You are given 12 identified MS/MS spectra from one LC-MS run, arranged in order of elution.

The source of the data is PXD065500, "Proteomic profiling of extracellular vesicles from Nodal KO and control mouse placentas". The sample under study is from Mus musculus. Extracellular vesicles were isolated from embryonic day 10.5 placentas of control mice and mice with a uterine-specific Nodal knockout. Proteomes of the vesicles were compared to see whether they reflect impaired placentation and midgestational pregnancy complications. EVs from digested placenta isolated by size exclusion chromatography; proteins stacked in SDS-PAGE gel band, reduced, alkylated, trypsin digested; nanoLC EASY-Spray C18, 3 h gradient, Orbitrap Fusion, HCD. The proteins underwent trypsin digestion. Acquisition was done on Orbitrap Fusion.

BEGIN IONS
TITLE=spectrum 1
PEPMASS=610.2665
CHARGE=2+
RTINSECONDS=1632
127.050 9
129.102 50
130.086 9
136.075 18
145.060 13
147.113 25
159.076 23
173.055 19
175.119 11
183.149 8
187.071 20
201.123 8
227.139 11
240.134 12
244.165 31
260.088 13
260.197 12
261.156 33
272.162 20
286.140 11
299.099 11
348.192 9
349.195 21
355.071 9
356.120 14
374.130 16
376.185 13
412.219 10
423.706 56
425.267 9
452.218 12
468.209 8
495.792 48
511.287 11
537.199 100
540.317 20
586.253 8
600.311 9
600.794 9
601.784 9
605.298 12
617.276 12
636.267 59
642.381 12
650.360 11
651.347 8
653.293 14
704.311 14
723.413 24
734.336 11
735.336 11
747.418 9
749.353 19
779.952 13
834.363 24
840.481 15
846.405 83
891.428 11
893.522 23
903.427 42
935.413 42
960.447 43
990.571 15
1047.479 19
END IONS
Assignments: 147.113 = y1 +K, 261.156 = y2 +N, 376.185 = y3 +D, 537.199 = y4 +C[+58.0055], 636.267 = y5 +V, 749.353 = y6 +L, 846.405 = y7 +P, 423.706 = y7^2+, 903.427 = y8 +G, 452.218 = y8^2+, 960.447 = y9 +G, 1047.479 = y10 +S, 173.055 = b2 +GD, 260.088 = b3 +S, 374.130 = b5 +GG, 129.102 = y1-H2O, 130.086 = y1-NH3, 299.099 = b4-H2O, 356.120 = b5-H2O, 145.060 = a2, 586.253 = PLVC[+58.0055]D internal
Top candidate: GDSGGPLVC[+58.0055]DNK
Estimated probability: 90%

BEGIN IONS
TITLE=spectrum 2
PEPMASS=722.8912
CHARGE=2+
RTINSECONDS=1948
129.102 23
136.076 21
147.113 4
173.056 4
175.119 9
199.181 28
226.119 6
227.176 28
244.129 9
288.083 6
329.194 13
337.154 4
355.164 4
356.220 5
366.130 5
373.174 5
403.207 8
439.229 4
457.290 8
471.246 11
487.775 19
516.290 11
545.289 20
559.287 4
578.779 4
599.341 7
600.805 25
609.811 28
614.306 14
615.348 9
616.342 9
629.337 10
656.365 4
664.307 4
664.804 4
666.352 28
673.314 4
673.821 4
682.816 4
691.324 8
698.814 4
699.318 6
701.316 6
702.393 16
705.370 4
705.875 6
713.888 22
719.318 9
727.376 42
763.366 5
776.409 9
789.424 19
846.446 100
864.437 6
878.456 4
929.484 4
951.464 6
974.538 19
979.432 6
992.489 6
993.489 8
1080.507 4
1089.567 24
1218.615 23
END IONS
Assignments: 175.119 = y1 +R, 403.207 = y3 +NN, 516.290 = y4 +L, 702.393 = y6 +SV, 789.424 = y7 +S, 846.446 = y8 +G, 974.538 = y9 +K, 487.775 = y9^2+, 1089.567 = y10 +D, 545.289 = y10^2+, 1218.615 = y11 +E, 609.811 = y11^2+, 666.352 = y12^2+ +L, 227.176 = b2 +LL, 356.220 = b3 +E, 471.246 = b4 +D, 599.341 = b5 +K, 656.365 = b6 +G, 600.805 = y11-H2O^2+, 199.181 = a2, 713.888 = p-H2O^2+, 244.129 = DK internal, 355.164 = EDK-H2O internal, 373.174 = EDK internal
Top candidate: LLEDKGSSVLNNR
Estimated probability: 99%
Modifications: none
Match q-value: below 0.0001

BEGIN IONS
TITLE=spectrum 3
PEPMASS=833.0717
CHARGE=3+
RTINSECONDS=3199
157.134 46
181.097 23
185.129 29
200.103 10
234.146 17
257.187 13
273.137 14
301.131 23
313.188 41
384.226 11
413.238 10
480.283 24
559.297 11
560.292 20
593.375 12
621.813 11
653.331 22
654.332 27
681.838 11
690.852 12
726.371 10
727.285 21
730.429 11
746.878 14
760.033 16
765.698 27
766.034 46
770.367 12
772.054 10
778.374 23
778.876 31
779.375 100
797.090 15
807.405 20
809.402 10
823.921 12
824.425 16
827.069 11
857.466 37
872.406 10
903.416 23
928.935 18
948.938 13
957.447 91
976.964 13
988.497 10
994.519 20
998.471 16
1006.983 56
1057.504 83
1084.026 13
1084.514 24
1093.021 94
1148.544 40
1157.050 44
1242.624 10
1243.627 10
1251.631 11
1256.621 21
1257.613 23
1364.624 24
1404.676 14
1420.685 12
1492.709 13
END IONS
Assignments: 234.146 = y2 +SK, 480.283 = y4 +FV, 593.375 = y5 +I, 730.429 = y6 +H, 1364.624 = y11, 1492.709 = y12 +K, 928.935 = y15^2+ +NSY, 957.447 = y16^2+ +G, 1006.983 = y17^2+ +V, 1057.504 = y18^2+ +T, 1093.021 = y19^2+ +A, 1157.050 = y20^2+ +Q, 809.402 = y21^3+ +L, 185.129 = b2 +AL, 313.188 = b3 +Q, 384.226 = b4 +A, 948.938 = y16-NH3^2+, 998.471 = y17-NH3^2+, 1084.026 = y19-H2O^2+, 1084.514 = y19-NH3^2+, 1148.544 = y20-NH3^2+, 824.425 = b9-H2O, 157.134 = a2, 827.069 = p-H2O^3+, 200.103 = QA internal
Top candidate: ALQATVGNSYKC[+58.0055]NTEEHIFVSK
Estimated probability: 90%

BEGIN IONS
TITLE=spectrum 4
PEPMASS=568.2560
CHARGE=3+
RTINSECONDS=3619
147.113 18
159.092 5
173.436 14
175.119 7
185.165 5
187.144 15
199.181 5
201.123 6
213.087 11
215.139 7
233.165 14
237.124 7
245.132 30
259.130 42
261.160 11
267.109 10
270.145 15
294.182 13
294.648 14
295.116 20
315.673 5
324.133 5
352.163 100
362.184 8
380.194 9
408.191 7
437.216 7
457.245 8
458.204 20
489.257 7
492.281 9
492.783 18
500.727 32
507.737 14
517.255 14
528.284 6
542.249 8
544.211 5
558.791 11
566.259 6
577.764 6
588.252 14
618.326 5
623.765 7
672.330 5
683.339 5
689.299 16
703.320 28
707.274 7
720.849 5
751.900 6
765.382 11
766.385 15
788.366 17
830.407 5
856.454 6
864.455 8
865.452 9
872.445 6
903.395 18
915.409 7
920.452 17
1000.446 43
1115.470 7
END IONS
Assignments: 147.113 = y1 +K, 294.182 = y2 +F, 457.245 = y3 +Y, 528.284 = y4 +A, 689.299 = y5 +C[+58.0055], 788.366 = y6 +V, 903.395 = y7 +D, 1000.446 = y8 +P, 500.727 = y8^2+, 1115.470 = y9 +D, 267.109 = b2 +HE, 380.194 = b3 +L, 517.255 = b4 +H, 259.130 = b4^2+, 294.648 = b5^2+ +A, 703.320 = b6 +D, 352.163 = b6^2+, 458.204 = b8^2+ +PD, 507.737 = b9^2+ +V, 623.765 = b11^2+ +C[+58.0055]A, 362.184 = b3-H2O, 489.257 = a4, 213.087 = DP internal, 324.133 = HAD internal, 437.216 = LHAD internal, 544.211 = PDVC[+58.0055]A internal, 707.274 = PDVC[+58.0055]AY internal
Top candidate: HELHADPDVC[+58.0055]AYFK
Estimated probability: 90%

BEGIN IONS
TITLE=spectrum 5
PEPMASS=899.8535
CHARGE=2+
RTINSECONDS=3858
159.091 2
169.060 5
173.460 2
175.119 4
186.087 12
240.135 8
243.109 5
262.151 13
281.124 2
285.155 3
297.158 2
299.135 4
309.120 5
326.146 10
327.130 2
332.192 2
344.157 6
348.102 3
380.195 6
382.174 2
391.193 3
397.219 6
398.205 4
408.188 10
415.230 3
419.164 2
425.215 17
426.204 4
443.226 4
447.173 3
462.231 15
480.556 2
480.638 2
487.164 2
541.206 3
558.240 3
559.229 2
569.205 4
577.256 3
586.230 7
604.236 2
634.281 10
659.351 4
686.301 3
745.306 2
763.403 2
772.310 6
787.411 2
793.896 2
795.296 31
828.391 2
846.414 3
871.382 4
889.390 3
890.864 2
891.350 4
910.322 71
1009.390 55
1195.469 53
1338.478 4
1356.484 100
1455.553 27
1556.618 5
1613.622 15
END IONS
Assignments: 175.119 = y1 +R, 262.151 = y2 +S, 391.193 = y3 +E, 462.231 = y4 +A, 577.256 = y5 +D, 634.281 = y6 +G, 795.296 = y7 +C[+58.0055], 910.322 = y8 +D, 1009.390 = y9 +V, 1195.469 = y10 +W, 1356.484 = y11 +C[+58.0055], 1455.553 = y12 +V, 1613.622 = y14 +GT, 186.087 = b2 +GQ, 243.109 = b3 +G, 344.157 = b4 +T, 443.226 = b5 +V, 604.236 = b6 +C[+58.0055], 889.390 = b8 +WV, 1338.478 = y11-H2O, 169.060 = b2-NH3, 326.146 = b4-H2O, 327.130 = b4-NH3, 425.215 = b5-H2O, 586.230 = b6-H2O, 772.310 = b7-H2O, 871.382 = b8-H2O, 415.230 = a5, 891.350 = p-NH3^2+, 348.102 = C[+58.0055]W internal, 419.164 = GTVC[+58.0055] internal, 447.173 = VC[+58.0055]W internal, 159.091 = W immonium
Top candidate: GQGTVC[+58.0055]WVDC[+58.0055]GDAESR
Estimated probability: 90%

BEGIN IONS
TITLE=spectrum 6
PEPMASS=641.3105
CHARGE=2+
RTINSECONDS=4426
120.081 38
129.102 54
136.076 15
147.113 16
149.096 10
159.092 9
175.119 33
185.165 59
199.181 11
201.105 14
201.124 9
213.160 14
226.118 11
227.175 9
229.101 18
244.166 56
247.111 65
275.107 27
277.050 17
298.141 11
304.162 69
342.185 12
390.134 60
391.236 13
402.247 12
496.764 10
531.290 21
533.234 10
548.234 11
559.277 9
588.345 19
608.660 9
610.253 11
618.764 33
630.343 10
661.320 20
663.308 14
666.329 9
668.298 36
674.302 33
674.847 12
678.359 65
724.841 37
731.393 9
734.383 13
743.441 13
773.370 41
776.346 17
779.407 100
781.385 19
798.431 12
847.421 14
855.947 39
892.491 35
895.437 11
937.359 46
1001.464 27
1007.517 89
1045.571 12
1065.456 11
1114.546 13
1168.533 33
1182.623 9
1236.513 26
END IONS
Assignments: 175.119 = y1 +R, 402.247 = y3 +QV, 531.290 = y4 +E, 678.359 = y5 +F, 779.407 = y6 +T, 892.491 = y7 +L, 1007.517 = y8 +D, 1168.533 = y9 +C[+58.0055], 275.107 = b2 +LC[+58.0055], 390.134 = b3 +D, 247.111 = a2, 120.081 = F immonium
Top candidate: LC[+58.0055]DLTFEQVR
Estimated probability: 90%

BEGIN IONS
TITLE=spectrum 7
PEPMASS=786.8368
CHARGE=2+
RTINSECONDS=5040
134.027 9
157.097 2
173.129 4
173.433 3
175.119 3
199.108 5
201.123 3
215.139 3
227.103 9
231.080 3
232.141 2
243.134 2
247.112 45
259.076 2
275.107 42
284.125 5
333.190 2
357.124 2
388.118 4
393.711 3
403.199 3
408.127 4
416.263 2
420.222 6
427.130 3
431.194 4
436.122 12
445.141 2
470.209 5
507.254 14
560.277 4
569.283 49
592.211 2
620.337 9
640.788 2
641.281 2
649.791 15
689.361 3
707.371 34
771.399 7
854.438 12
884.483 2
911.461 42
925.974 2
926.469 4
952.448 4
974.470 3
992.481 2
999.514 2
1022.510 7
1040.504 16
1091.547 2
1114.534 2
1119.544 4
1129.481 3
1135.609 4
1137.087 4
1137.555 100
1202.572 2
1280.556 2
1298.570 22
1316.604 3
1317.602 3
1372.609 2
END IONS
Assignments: 175.119 = y1 +R, 232.141 = y2 +G, 333.190 = y3 +T, 420.222 = y4 +S, 507.254 = y5 +S, 620.337 = y6 +L, 707.371 = y7 +S, 854.438 = y8 +F, 911.461 = y9 +G, 1040.504 = y10 +E, 1137.555 = y11 +P, 569.283 = y11^2+, 1298.570 = y12 +C[+58.0055], 649.791 = y12^2+, 275.107 = b2 +C[+58.0055]L, 436.122 = b3 +C[+58.0055], 403.199 = y4-NH3, 689.361 = y7-H2O, 1119.544 = y11-H2O, 560.277 = y11-H2O^2+, 1280.556 = y12-H2O, 640.788 = y12-H2O^2+, 641.281 = y12-NH3^2+, 134.027 = a1, 247.112 = a2, 408.127 = a3, 173.129 = SL-CO internal, 199.108 = PE-CO internal, 201.123 = SL internal, 227.103 = PE internal, 231.080 = C[+58.0055]P-CO internal, 259.076 = C[+58.0055]P internal, 284.125 = PEG internal, 388.118 = C[+58.0055]PE internal, 431.194 = PEGF internal, 445.141 = C[+58.0055]PEG internal
Top candidate: C[+58.0055]LC[+58.0055]PEGFSLSSTGR
Estimated probability: 90%

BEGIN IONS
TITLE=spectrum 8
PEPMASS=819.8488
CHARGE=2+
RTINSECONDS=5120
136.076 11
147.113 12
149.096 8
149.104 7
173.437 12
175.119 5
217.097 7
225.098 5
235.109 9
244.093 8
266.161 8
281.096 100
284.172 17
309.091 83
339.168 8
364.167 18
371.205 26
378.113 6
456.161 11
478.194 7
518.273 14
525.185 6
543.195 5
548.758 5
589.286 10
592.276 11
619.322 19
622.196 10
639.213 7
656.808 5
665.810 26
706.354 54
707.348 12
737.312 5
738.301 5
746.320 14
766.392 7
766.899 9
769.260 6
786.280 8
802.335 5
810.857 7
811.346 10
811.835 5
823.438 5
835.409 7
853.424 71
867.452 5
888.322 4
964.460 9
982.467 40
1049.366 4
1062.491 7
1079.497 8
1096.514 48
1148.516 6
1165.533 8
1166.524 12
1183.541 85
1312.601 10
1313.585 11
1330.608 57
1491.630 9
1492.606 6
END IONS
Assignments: 147.113 = y1 +K, 284.172 = y2 +H, 371.205 = y3 +S, 518.273 = y4 +F, 619.322 = y5 +T, 706.354 = y6 +S, 853.424 = y7 +F, 982.467 = y8 +E, 1096.514 = y9 +N, 548.758 = y9^2+, 1183.541 = y10 +S, 592.276 = y10^2+, 1330.608 = y11 +F, 665.810 = y11^2+, 1491.630 = y12 +C[+58.0055], 746.320 = y12^2+, 309.091 = b2 +FC[+58.0055], 456.161 = b3 +F, 543.195 = b4 +S, 786.280 = b6 +NE, 266.161 = y2-H2O, 835.409 = y7-H2O, 964.460 = y8-H2O, 1165.533 = y10-H2O, 1166.524 = y10-NH3, 1312.601 = y11-H2O, 1313.585 = y11-NH3, 656.808 = y11-H2O^2+, 737.312 = y12-H2O^2+, 525.185 = b4-H2O, 769.260 = b6-NH3, 281.096 = a2, 811.346 = p-NH3^2+, 217.097 = FS-H2O internal, 225.098 = SH internal, 235.109 = FS internal, 244.093 = NE internal, 478.194 = FSNE internal, 707.348 = y6 M+1, 811.835 = p-NH3^2+ M+1
Top candidate: FC[+58.0055]FSNEFSTFSHK
Estimated probability: 90%

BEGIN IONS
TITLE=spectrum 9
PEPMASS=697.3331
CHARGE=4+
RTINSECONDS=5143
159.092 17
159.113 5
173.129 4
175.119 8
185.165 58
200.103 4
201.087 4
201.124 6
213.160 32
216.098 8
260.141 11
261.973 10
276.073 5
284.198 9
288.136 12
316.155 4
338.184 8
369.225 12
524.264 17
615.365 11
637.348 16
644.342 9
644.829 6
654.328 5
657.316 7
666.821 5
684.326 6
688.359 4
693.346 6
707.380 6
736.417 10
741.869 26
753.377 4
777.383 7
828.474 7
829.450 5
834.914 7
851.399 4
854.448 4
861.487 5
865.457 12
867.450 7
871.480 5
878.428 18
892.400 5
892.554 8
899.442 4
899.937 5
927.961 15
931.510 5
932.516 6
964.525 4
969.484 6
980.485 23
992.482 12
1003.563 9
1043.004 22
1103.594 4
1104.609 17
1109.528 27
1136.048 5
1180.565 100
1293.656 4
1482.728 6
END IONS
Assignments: 777.383 = y7, 892.400 = y8 +D, 693.346 = y12^2+, 1482.728 = y13 +P, 741.869 = y13^2+, 834.914 = y14^2+ +W, 878.428 = y15^2+ +S, 927.961 = y16^2+ +V, 992.482 = y17^2+ +E, 1043.004 = y18^2+ +T, 1136.048 = y19^2+ +W, 216.098 = b3 +SGA, 316.155 = EVS internal, 159.092 = W immonium
Top candidate: SGAQATWTEVSWPHEKVDGALC[+58.0055]LDK
Estimated probability: 90%

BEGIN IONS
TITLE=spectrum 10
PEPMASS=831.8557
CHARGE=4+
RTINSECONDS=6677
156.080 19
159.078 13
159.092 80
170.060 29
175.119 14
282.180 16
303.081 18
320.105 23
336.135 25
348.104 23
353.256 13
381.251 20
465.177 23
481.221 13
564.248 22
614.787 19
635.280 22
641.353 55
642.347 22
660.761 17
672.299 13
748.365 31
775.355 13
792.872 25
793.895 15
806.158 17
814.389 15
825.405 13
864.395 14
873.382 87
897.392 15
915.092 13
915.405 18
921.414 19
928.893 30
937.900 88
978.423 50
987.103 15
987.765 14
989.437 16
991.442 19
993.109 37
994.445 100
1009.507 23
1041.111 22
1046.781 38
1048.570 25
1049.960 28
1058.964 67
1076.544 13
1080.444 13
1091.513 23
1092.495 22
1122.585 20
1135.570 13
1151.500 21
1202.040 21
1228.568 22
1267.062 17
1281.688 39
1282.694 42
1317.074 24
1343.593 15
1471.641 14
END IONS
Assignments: 175.119 = y1 +R, 336.135 = y2 +C[+58.0055], 465.177 = y3 +E, 564.248 = y4 +V, 635.280 = y5 +A, 748.365 = y6 +L, 978.423 = y8 +DD, 1091.513 = y9 +L, 1228.568 = y10 +H, 614.787 = y10^2+, 1343.593 = y11 +D, 672.299 = y11^2+, 1471.641 = y12 +Q, 792.872 = y13^2+ +L, 873.382 = y14^2+ +C[+58.0055], 937.900 = y15^2+ +E, 994.445 = y16^2+ +L, 1058.964 = y17^2+ +E, 1151.500 = y19^2+ +GQ, 1202.040 = y20^2+ +T, 1317.074 = y22^2+ +TE, 993.109 = y25^3+ +SEK, 1046.781 = y26^3+ +C[+58.0055], 348.104 = b2 +WC[+58.0055], 1080.444 = b9, 928.893 = y15-H2O^2+, 1049.960 = y17-H2O^2+, 660.761 = b11-NH3^2+, 320.105 = a2, 159.078 = TG internal, 159.092 = W immonium
Top candidate: WC[+58.0055]SEKTETGQELEC[+58.0055]LQDHLDDLAVEC[+58.0055]R
Estimated probability: 90%

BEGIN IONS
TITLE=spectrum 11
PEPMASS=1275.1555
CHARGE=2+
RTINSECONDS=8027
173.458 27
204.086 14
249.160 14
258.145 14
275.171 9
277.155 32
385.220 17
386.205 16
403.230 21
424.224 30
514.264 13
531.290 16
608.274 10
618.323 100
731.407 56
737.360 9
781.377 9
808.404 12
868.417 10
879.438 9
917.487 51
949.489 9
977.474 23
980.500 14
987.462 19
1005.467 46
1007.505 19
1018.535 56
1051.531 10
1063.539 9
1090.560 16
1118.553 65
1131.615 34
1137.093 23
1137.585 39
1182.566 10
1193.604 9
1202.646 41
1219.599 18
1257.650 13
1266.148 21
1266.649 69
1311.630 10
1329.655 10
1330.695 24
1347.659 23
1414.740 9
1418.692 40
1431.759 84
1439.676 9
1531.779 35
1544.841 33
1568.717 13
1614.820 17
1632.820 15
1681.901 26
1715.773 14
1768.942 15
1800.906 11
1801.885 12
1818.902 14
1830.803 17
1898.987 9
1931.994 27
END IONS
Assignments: 275.171 = y2 +QK, 403.230 = y3 +Q, 531.290 = y4 +Q, 618.323 = y5 +S, 731.407 = y6 +L, 917.487 = y7 +W, 1018.535 = y8 +T, 1131.615 = y9 +L, 1202.646 = y10 +A, 1330.695 = y11 +Q, 1431.759 = y12 +T, 1544.841 = y13 +I, 1681.901 = y14 +H, 1768.942 = y15 +S, 949.489 = y16^2+ +E, 1063.539 = y18^2+ +ID, 1137.093 = y19^2+ +F, 277.155 = b2 +YI, 424.224 = b3 +F, 781.377 = b6 +IDE, 868.417 = b7 +S, 1005.467 = b8 +H, 1118.553 = b9 +I, 1219.599 = b10 +T, 1347.659 = b11 +Q, 1418.692 = b12 +A, 1531.779 = b13 +L, 1632.820 = b14 +T, 1818.902 = b15 +W, 1931.994 = b16 +L, 258.145 = y2-NH3, 385.220 = y3-H2O, 386.205 = y3-NH3, 514.264 = y4-NH3, 1414.740 = y12-NH3, 987.462 = b8-H2O, 1329.655 = b11-H2O, 1614.820 = b14-H2O, 808.404 = b14-NH3^2+, 1800.906 = b15-H2O, 1801.885 = b15-NH3, 249.160 = a2, 977.474 = a8, 1090.560 = a9, 1266.148 = p-H2O^2+, 1266.649 = p-NH3^2+, 1137.585 = y19^2+ M+1
Top candidate: YIFIDESHITQALTWLSQQQK
Estimated probability: 99%
Modifications: none
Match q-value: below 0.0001

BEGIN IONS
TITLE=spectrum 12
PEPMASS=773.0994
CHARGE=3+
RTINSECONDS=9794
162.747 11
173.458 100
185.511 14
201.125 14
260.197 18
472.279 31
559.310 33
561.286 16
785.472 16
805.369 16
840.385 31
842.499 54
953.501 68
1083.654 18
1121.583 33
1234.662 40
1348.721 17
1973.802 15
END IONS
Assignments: 260.197 = y2 +LK, 472.279 = y4 +PD, 559.310 = y5 +S, 785.472 = y7 +LL, 842.499 = y8 +G, 1083.654 = y10 +LQ, 201.125 = b2 +SL, 840.385 = b7, 953.501 = b8 +I, 1121.583 = b10 +PA, 561.286 = b10^2+, 1234.662 = b11 +L
Top candidate: SLLDC[+58.0055]HIIPALLQGLLSPDLK
Estimated probability: 90%